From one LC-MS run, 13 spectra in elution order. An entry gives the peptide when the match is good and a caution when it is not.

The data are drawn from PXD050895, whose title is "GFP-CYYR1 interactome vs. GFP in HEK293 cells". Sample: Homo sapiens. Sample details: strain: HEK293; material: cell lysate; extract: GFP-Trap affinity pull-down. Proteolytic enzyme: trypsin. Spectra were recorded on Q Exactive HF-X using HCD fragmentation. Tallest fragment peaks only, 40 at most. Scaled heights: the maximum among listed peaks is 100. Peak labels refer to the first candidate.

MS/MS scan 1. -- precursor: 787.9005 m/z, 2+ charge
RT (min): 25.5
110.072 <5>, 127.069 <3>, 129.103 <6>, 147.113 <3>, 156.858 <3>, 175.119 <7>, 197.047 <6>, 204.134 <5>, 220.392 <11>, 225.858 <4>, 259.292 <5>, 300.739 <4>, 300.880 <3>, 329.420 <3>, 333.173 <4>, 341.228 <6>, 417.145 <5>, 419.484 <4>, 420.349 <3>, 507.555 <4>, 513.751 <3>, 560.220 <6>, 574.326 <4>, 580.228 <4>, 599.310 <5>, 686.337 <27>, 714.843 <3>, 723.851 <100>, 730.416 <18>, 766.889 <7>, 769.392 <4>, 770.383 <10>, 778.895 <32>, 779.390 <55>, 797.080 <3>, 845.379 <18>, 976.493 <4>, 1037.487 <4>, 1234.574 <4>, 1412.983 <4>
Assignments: 147.113 is y_1 +K; 204.134 is y_2 +G; 333.173 is y_3 +E; 574.326 is y_6 +AVA; 730.416 is y_7 +R; 976.493 is y_9 +MD; 1234.574 is y_11 +EE; 341.228 is b_3 +LAR; 599.310 is b_5 +EE; 845.379 is b_7 +MD; 686.337 is b_12 2+; 714.843 is b_13 2+ +G; 129.103 is y_1-H2O; 778.895 is precursor-H2O 2+; 779.390 is precursor-NH3 2+
Suggested sequence: LAREEMDRAVAEGK (confidence 99%)
Calculated mass: 1573.7882 Da
Observed mass: 1573.786 Da

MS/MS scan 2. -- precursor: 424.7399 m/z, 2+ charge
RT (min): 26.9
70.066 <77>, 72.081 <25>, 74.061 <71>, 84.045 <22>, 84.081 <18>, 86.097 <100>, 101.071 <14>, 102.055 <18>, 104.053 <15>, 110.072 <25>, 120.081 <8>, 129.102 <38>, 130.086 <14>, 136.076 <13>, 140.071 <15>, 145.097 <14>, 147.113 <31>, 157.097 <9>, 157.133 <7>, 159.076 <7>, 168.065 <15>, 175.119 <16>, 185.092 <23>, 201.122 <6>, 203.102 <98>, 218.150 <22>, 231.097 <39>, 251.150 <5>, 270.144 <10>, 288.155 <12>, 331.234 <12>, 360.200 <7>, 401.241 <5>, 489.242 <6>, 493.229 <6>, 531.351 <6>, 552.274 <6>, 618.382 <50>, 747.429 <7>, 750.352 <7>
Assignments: 147.113 is y_1 +K; 218.150 is y_2 +A; 331.234 is y_3 +L; 531.351 is y_5 +SL; 618.382 is y_6 +S; 747.429 is y_7 +E; 231.097 is b_2 +TE; 129.102 is y_1-H2O; 130.086 is y_1-NH3; 201.122 is y_2-NH3; 74.061 is a_1; 203.102 is a_2; 270.144 is internal-SSL-H2O; 288.155 is internal-SSL; 401.241 is internal-SSLL; 84.045 is imm E-H2O; 84.081 is imm K-NH3; 86.097 is imm L/I; 102.055 is imm E
Suggested sequence: TESSLLAK (confidence 99%)
Calculated mass: 847.4651 Da
Observed mass: 847.465 Da

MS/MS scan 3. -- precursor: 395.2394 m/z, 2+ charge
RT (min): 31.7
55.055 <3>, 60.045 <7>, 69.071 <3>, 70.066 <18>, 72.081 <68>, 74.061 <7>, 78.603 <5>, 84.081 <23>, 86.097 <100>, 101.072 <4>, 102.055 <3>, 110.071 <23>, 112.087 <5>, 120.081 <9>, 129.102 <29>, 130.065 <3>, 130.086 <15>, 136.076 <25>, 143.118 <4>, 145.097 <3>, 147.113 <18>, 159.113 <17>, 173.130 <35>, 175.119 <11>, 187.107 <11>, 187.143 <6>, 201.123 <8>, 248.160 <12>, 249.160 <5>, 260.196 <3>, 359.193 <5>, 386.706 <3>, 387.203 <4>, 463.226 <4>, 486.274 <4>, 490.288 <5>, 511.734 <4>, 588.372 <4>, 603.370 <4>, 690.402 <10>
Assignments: 147.113 is y_1 +K; 248.160 is y_2 +T; 490.288 is y_4 +IE; 603.370 is y_5 +I; 690.402 is y_6 +S; 187.107 is b_2 +VS; 129.102 is y_1-H2O; 130.086 is y_1-NH3; 359.193 is y_3-H2O; 159.113 is a_2; 173.130 is internal-SI-CO; 201.123 is internal-SI; 60.045 is imm S; 72.081 is imm V; 74.061 is imm T; 84.081 is imm K-NH3; 86.097 is imm L/I; 102.055 is imm E
Suggested sequence: VSIIETK (confidence 99%)
Calculated mass: 788.4644 Da
Observed mass: 788.464 Da

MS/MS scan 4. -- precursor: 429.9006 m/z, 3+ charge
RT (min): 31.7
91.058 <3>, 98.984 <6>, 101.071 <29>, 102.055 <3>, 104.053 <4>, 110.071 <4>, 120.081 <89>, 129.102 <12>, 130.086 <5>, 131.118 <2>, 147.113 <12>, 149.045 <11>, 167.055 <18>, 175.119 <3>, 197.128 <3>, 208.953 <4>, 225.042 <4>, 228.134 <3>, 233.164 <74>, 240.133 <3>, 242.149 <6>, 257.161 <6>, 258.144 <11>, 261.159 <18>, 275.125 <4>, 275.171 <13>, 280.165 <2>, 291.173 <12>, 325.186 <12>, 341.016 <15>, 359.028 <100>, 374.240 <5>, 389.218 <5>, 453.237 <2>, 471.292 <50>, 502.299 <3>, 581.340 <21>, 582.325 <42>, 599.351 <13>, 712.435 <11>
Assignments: 147.113 is y_1 +K; 502.299 is y_4 +NQL; 129.102 is y_1-H2O; 130.086 is y_1-NH3; 101.071 is imm Q; 102.055 is imm E; 104.053 is imm M; 110.071 is imm H; 120.081 is imm F
Suggested sequence: KHLEFMNQLK (confidence 30%); alternatively KHLEFMNLQK (confidence 25%)
Observed mass: 1286.680 Da

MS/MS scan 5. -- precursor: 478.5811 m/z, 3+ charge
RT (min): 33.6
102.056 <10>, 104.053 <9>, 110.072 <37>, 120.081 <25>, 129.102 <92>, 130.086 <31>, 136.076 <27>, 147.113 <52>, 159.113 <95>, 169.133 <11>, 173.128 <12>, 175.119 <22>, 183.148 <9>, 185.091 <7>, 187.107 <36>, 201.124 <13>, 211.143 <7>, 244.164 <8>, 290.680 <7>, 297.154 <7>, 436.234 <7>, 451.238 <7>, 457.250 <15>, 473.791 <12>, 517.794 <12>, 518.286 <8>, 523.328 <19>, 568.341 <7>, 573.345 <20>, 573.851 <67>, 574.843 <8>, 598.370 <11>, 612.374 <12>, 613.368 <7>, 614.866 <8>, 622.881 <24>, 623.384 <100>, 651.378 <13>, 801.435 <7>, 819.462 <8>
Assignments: 147.113 is y_1 +K; 573.345 is y_5; 801.435 is y_7 +EV; 129.102 is y_1-H2O; 130.086 is y_1-NH3; 457.250 is precursor-CH4SO 3+; 102.056 is imm E; 104.053 is imm M
Suggested sequence: M(+15.99)EDIKEVNQALK (confidence 90%)
Calculated mass: 1432.7232 Da
Observed mass: 1432.721 Da

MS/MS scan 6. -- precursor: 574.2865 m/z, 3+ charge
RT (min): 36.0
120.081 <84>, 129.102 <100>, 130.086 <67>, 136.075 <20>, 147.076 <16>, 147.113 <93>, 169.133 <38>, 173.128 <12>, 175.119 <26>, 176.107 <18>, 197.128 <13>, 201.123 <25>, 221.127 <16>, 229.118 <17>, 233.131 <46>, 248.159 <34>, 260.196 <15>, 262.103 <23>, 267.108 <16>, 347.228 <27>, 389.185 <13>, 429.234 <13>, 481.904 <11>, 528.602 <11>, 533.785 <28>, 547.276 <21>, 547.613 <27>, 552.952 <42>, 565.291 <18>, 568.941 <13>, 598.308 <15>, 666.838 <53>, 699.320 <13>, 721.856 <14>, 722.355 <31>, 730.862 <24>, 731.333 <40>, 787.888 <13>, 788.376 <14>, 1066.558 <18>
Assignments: 147.113 is y_1 +K; 260.196 is y_2 +L; 1066.558 is y_9; 533.785 is y_9 2+; 598.308 is y_10 2+ +E; 666.838 is y_11 2+ +H; 730.862 is y_12 2+ +Q; 389.185 is b_3 +M(+15.99)LQ; 731.333 is b_12 2+; 129.102 is y_1-H2O; 130.086 is y_1-NH3; 721.856 is y_12-H2O 2+; 722.355 is y_12-NH3 2+; 197.128 is b_2-CH4SO; 233.131 is a_2; 552.952 is precursor-CH4SO 3+; 267.108 is internal-HE; 120.081 is imm F; 136.075 is imm Y
Suggested sequence: M(+15.99)LQHEPDRAFYGLK (confidence 90%)
Calculated mass: 1719.8403 Da
Observed mass: 1719.838 Da

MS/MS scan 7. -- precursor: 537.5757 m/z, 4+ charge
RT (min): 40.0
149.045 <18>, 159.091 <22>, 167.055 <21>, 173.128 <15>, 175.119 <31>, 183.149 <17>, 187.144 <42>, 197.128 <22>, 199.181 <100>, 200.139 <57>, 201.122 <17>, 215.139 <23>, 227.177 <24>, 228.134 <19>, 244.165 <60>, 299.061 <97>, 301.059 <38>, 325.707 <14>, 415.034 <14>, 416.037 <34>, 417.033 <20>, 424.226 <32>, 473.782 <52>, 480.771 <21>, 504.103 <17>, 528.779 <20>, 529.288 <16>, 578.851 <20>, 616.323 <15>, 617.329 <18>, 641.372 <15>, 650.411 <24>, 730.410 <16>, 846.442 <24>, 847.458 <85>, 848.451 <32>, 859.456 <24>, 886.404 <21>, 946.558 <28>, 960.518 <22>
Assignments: 175.119 is y_1 +R; 650.411 is y_5; 325.707 is y_5 2+; 946.558 is y_8 +PAQ; 473.782 is y_8 2+; 578.851 is y_10 2+ +PL; 227.177 is b_2 +LL; 200.139 is y_3-NH3 2+; 199.181 is a_2
Suggested sequence: LLKEVSALHPLPAQPHLKR (confidence 90%)
Calculated mass: 2146.2739 Da
Observed mass: 2146.274 Da

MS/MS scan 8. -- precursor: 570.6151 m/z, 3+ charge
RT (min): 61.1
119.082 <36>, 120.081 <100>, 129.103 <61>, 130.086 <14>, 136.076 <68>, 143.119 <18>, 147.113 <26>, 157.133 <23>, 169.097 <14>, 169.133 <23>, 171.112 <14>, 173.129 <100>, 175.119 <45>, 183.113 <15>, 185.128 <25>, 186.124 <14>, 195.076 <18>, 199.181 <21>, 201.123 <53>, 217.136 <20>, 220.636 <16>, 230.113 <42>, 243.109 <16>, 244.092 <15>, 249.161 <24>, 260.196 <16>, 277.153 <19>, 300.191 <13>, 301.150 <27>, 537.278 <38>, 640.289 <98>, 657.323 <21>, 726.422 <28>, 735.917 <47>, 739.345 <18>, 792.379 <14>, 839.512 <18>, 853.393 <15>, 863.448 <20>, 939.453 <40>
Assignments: 175.119 is y_1 +R; 537.278 is y_4 +AQY; 640.289 is y_5 +C; 739.345 is y_6 +V; 853.393 is y_7 +N; 201.123 is b_2 +IS; 657.323 is b_6; 183.113 is b_2-H2O; 173.129 is a_2; 301.150 is internal-SNV; 136.076 is imm Y
Suggested sequence: ISNQVDLSNVCAQYR (confidence 99%)
Calculated mass: 1708.8203 Da
Observed mass: 1708.823 Da

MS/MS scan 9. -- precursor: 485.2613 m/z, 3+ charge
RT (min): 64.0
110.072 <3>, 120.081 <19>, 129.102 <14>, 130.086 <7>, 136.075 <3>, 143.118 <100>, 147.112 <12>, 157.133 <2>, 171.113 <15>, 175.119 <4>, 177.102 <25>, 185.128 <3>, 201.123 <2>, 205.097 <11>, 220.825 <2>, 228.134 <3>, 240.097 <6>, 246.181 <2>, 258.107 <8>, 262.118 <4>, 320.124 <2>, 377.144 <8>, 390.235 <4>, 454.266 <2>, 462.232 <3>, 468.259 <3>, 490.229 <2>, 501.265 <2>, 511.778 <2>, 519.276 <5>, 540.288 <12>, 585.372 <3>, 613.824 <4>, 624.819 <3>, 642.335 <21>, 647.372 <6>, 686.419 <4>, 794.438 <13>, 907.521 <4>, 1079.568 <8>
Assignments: 147.112 is y_1 +K; 246.181 is y_2 +V; 390.235 is y_4 +GS; 519.276 is y_5 +E; 647.372 is y_6 +K; 794.438 is y_7 +F; 907.521 is y_8 +I; 454.266 is y_8 2+; 511.778 is y_9 2+ +D; 1079.568 is y_10 +G; 540.288 is y_10 2+; 613.824 is y_11 2+ +F; 642.335 is y_12 2+ +G; 171.113 is b_2 +GI; 228.134 is b_3 +G; 129.102 is y_1-H2O; 130.086 is y_1-NH3; 501.265 is y_5-H2O; 143.118 is a_2; 177.102 is internal-GF-CO; 205.097 is internal-GF; 262.118 is internal-GFG; 320.124 is internal-FGD; 377.144 is internal-GFGD; 462.232 is internal-FKEG; 120.081 is imm F
Suggested sequence: GIGFGDIFKEGSVK (confidence 99%)
Calculated mass: 1452.7613 Da
Observed mass: 1452.762 Da

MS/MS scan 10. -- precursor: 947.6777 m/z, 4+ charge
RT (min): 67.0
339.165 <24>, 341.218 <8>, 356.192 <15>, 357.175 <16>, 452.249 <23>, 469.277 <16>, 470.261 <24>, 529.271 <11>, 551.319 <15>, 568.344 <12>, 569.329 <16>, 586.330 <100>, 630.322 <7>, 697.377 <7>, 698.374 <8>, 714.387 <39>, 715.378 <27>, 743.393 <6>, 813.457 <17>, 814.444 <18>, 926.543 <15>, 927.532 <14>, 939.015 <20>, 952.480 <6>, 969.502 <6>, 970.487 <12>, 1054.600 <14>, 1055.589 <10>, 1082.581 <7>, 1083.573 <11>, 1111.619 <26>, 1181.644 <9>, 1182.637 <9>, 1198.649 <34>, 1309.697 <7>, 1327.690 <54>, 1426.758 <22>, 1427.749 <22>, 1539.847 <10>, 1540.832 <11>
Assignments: 529.271 is y_4; 630.322 is y_5 +T; 743.393 is y_6 +L; 814.444 is y_7 +A
Suggested sequence: MKNDESNKENSSEMDYLENATVIDESALTPEQR (confidence 60%)
Observed mass: 3786.682 Da

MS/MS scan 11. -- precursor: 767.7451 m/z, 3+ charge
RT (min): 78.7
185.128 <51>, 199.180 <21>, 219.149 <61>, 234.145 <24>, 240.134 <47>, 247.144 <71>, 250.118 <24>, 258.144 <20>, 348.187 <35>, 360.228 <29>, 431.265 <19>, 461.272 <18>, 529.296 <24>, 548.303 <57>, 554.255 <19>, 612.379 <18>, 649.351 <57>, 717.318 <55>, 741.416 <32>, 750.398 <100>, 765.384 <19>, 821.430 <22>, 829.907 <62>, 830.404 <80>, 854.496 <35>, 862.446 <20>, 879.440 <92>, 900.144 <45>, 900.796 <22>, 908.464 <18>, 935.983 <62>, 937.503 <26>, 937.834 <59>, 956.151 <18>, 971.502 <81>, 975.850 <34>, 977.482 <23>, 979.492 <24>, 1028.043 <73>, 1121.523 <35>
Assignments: 529.296 is y_11 2+; 765.384 is y_15 2+; 829.907 is y_16 2+ +E; 879.440 is y_17 2+ +V; 935.983 is y_18 2+ +L; 971.502 is y_19 2+ +A; 1028.043 is y_20 2+ +L; 247.144 is b_2 +VF; 360.228 is b_3 +L; 431.265 is b_4 +A; 219.149 is a_2; 240.134 is internal-GTV-H2O; 258.144 is internal-GTV
Suggested sequence: VFLALVEEVEDRGTVVAQGGGR (confidence 90%)
Calculated mass: 2300.2125 Da
Observed mass: 2300.213 Da
Another precursor seems to contribute: NYQEAKDAFLGSFLYEYSR (3+, m/z 767.70): 554.255 is y_4; 717.318 is y_5; 830.404 is y_6; 1121.523 is y_9

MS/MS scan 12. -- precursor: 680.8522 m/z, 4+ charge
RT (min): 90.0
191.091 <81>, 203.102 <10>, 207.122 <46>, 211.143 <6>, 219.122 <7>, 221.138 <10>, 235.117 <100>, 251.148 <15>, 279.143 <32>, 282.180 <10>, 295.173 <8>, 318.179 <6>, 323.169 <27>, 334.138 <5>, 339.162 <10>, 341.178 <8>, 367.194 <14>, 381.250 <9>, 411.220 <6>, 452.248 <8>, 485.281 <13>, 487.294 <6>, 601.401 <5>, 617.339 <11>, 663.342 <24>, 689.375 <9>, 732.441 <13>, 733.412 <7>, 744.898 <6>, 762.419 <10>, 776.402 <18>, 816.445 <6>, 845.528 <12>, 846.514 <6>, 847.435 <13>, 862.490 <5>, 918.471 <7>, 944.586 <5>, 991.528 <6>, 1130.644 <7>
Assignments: 601.401 is y_5; 732.441 is y_6 +M; 845.528 is y_7 +L; 944.586 is y_8 +V; 1130.644 is y_10 +GE; 733.412 is y_13 2+ +STF; 203.102 is b_2 +TT
Suggested sequence: TTEQDLKEYFSTFGEVLMVQVKK (confidence 90%)
Calculated mass: 2719.3779 Da
Observed mass: 2719.380 Da

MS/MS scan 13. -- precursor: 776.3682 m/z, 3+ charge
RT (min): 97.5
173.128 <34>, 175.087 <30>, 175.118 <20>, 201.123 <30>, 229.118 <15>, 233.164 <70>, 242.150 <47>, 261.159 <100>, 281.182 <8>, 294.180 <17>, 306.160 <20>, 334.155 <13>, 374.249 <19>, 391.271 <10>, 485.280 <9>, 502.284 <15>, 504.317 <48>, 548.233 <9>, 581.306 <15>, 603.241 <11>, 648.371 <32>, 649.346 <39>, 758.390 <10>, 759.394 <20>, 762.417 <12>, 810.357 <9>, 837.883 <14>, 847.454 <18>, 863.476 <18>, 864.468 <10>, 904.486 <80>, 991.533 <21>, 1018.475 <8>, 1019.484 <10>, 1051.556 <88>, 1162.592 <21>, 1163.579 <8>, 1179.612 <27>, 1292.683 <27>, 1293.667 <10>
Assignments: 175.118 is y_1 +R; 649.346 is y_5; 762.417 is y_6 +L; 863.476 is y_7 +T; 991.533 is y_8 +Q; 1292.683 is y_11 +DSV; 229.118 is b_2 +VE; 548.233 is b_5 +DGF; 201.123 is a_2
Suggested sequence: VEDGFPDFQDSVQTLFQQAR (confidence 90%)
Calculated mass: 2326.0866 Da
Observed mass: 2326.083 Da